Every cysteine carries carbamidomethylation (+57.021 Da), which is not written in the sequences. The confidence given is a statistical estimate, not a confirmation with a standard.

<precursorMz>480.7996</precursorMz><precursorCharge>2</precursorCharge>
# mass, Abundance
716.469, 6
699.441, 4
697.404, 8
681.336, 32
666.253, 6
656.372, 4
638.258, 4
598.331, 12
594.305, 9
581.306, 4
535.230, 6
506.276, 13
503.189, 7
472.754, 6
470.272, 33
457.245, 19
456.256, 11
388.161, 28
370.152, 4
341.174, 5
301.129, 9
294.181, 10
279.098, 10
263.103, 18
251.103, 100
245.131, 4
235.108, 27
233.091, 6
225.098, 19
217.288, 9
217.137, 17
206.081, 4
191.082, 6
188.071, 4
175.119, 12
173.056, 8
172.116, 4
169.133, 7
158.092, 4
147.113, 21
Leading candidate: MLQSLIKK, 85%
PTMs: none | Calculated mass: 959.5838 Da | Matched intensity: 10%
Explained peaks: 147.113 (y1), 217.137 (a2), 716.469 (y6), 245.131 (b2), 699.441 (y6-NH3)
Probably mixed in: DYSHYFK (2+, m/z 480.22): 279.098 (b2), 294.181 (y2), 457.245 (y3), 503.189 (b4), 594.305 (y4), 666.253 (b5), 681.336 (y5)

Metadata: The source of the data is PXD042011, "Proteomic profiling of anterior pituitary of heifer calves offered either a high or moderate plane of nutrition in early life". Species: Bos taurus. Frozen pituitary tissue was bead-homogenised and the protein extracted, then digested with the PreOmics iST kit. Label-free LC-MS/MS used an M-Class UPLC coupled to a Q Exactive HF-X in random order. Proteins were quantified with MaxQuant. Sample details: material: anterior pituitary; time: 21 weeks of age. Proteolytic enzyme: trypsin. Fragmentation technique: HCD.